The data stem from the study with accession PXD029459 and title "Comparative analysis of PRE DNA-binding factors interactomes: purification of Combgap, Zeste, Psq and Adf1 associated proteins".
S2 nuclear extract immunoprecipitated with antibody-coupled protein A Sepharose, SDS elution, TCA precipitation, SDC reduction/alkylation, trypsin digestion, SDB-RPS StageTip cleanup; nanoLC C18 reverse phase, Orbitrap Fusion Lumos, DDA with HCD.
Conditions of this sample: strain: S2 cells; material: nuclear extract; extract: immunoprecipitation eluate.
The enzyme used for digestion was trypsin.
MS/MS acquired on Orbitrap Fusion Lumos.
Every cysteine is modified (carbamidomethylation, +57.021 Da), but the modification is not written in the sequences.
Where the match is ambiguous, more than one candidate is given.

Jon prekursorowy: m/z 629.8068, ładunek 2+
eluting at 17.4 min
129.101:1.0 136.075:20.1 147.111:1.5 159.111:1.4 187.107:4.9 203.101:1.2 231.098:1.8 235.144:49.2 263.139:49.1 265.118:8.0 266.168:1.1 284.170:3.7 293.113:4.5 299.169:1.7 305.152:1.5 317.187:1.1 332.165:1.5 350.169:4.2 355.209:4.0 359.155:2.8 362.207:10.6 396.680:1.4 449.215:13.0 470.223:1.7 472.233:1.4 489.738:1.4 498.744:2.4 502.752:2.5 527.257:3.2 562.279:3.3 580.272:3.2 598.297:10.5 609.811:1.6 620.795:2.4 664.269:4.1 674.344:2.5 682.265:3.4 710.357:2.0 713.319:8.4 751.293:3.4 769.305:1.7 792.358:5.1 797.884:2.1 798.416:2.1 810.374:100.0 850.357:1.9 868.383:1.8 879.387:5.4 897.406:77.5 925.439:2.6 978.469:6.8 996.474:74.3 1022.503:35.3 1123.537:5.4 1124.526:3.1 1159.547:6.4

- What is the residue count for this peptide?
  It has 12 residues.

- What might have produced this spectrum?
  VYVSPDAGDAHK, probability 99%

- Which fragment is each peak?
  y8 810.374, y9 897.406, y10 996.474, a2 235.144, b2 263.139, Imm-Y 136.075, b3 362.207, y6 598.297, y7 713.319, y10-H2O 978.469, y11 1159.547, y9-H2O 879.387, y8-H2O 792.358, internal VS 187.107, internal YVS 350.169, y3 355.209, y2 284.170, y5 527.257, y11++ 580.272, y10++ 498.744, y1 147.111, y10-H2O++ 489.738, internal VS-CO 159.111, y1-H2O 129.101

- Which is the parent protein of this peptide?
  Filamin-A (cher, Q9VEN1), residues 1889 to 1900 (shared; other genes: 2).